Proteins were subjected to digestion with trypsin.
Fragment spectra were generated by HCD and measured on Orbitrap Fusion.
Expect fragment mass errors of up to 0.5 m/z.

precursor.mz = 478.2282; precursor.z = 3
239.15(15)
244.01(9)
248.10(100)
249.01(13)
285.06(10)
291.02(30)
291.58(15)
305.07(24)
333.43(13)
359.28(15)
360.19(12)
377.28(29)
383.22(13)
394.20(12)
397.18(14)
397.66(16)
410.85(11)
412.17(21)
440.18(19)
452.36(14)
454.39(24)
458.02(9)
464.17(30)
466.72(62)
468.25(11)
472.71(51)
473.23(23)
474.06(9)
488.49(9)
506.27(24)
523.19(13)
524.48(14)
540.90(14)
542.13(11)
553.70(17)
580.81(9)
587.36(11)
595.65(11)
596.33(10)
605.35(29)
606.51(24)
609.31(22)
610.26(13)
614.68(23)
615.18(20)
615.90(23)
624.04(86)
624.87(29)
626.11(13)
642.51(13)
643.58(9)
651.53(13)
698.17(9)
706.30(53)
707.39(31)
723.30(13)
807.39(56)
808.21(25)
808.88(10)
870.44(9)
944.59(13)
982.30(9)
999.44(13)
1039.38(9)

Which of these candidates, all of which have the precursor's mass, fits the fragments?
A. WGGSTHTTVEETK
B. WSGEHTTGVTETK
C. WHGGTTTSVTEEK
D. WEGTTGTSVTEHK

Best fit: A

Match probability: 99%
Fragment annotation:
y2	248.10
y3	377.28
y4	506.27
y5	605.35
y6	706.30
y7	807.39
y8++	472.71
y9++	523.19
y12++	624.04
b9++	464.17
y6 isotope	707.39
y7 isotope	808.21